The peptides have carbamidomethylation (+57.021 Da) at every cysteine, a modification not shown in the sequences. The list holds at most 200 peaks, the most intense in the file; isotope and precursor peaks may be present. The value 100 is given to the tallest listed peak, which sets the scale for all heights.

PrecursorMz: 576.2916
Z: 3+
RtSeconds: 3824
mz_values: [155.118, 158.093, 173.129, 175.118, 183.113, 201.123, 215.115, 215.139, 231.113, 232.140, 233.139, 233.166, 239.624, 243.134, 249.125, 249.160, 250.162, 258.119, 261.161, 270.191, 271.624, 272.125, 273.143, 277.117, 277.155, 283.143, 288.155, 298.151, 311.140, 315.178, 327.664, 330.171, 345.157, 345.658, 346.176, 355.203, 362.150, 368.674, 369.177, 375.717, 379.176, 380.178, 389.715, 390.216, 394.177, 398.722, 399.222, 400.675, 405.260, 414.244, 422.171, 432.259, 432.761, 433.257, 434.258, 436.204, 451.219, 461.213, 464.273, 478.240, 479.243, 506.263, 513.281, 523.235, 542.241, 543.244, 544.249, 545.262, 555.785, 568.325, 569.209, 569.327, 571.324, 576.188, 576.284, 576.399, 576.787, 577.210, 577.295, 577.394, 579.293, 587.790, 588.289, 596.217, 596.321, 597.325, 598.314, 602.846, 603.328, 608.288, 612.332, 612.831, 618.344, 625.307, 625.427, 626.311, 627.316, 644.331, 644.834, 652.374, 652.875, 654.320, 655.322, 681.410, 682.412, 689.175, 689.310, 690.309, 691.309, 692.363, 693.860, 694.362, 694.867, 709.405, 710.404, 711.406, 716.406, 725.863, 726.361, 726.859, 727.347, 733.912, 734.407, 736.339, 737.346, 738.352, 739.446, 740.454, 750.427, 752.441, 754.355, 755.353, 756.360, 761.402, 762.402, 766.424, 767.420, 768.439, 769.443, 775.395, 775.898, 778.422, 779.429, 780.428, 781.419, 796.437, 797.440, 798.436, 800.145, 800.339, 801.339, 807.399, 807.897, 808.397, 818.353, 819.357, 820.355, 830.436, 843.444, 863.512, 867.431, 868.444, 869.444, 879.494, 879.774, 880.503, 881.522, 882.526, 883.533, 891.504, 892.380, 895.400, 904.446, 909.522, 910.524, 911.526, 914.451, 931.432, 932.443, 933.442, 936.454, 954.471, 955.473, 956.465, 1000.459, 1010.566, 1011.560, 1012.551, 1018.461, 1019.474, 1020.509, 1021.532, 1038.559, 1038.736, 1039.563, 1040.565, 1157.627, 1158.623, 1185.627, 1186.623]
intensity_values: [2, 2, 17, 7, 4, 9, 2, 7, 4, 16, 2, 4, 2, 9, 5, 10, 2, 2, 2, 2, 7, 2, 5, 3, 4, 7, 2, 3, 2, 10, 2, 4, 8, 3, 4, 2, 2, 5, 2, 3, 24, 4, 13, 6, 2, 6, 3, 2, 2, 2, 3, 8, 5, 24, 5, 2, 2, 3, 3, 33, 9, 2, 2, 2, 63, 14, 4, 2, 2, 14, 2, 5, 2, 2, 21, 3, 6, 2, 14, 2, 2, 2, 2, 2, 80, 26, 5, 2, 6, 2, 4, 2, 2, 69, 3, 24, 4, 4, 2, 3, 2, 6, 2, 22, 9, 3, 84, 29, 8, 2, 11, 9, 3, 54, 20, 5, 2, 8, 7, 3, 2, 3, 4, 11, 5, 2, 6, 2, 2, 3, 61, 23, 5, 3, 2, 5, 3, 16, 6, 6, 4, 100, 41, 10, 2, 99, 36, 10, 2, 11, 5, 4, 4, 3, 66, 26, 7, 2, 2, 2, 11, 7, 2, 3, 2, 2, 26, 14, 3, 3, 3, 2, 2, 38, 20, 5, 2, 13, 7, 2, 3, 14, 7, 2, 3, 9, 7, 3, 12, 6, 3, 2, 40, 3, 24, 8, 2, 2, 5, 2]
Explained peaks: 158.093 [y1-17]; 173.129 [int LS-28]; 175.118 [y1]; 183.113 [int LS-18]; 201.123 [int LS]; 215.115 [y2-17]; 215.139 [int LE-28]; 232.140 [y2]; 239.624 [y4-64^2+]; 243.134 [int LE]; 249.125 [int EF-28]; 249.160 [int IY-28]; 250.162 [int IY-28 isotope]; 270.191 [b2]; 271.624 [y4^2+]; 272.125 [y4^2+ isotope]; 277.117 [int EF]; 277.155 [int IY]; 283.143 [int FY-28]; 311.140 [int FY]; 315.178 [y3-64]; 345.157 [y5^2+]; 345.658 [y5^2+ isotope]; 355.203 [b5^2+]; 362.150 [y3-17]; 379.176 [y3]; 380.178 [y3 isotope]; 389.715 [b6-18^2+]; 390.216 [b6-18^2+ isotope]; 398.722 [b6^2+]; 399.222 [b6^2+ isotope]; 400.675 [y6-18^2+]; 405.260 [a3]; 433.257 [b3]; 434.258 [b3 isotope]; 478.240 [y4-64]; 479.243 [y4-64 isotope]; 542.241 [y4]; 543.244 [y4 isotope]; 544.249 [y4 2nd isotope]; 568.325 [a4]; 569.327 [a4 isotope]; 579.293 [b4-17]; 596.321 [b4]; 597.325 [b4 isotope]; 625.307 [y5-64]; 626.311 [y5-64 isotope]; 627.316 [y5-64 2nd isotope]; 681.410 [a5]; 682.412 [a5 isotope]; 689.310 [y5]; 690.309 [y5 isotope]; 691.309 [y5 2nd isotope]; 709.405 [b5]; 710.404 [b5 isotope]; 711.406 [b5 2nd isotope]; 754.355 [y6-64]; 755.353 [y6-64 isotope]; 756.360 [y6-64 2nd isotope]; 768.439 [a6]; 769.443 [a6 isotope]; 778.422 [b6-18]; 779.429 [b6-18 isotope]; 780.428 [b6-18 2nd isotope]; 796.437 [b6]; 797.440 [b6 isotope]; 800.339 [y6-18]; 801.339 [y6-18 isotope]; 818.353 [y6]; 819.357 [y6 isotope]; 820.355 [y6 2nd isotope]; 867.431 [y7-64]; 881.522 [a7]; 882.526 [a7 isotope]; 883.533 [a7 2nd isotope]; 891.504 [b7-18]; 909.522 [b7]; 910.524 [b7 isotope]; 911.526 [b7 2nd isotope]; 931.432 [y7]; 932.443 [y7 isotope]; 933.442 [y7 2nd isotope]; 954.471 [y8-64]; 955.473 [y8-64 isotope]; 1000.459 [y8-18]; 1010.566 [a8]; 1018.461 [y8]; 1021.532 [b8-17]; 1038.559 [b8]; 1039.563 [b8 isotope]; 1040.565 [b8 2nd isotope]; 1185.627 [b9]; 1186.623 [b9 isotope]
Candidates, best first:
1. RIYYLSLEFYM[+15.9949]GR (0.99)
PTMs: oxidation on M11 | Monoisotopic mass: 1725.8549 Da | Cleavages seen: 11 of 12 | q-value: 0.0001 | Residues the ladder does not order: R1-I2

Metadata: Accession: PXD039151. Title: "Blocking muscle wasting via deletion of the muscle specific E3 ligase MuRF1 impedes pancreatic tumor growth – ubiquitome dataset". Sample: Mus musculus. Experimental condition: material: tibialis anterior muscle (pooled); extract: diGly (K-ε-GG) ubiquitin remnant peptide enrichment. The enzyme used for digestion was trypsin. The mass spectrometer used was Orbitrap Fusion Lumos, with HCD as the fragmentation method.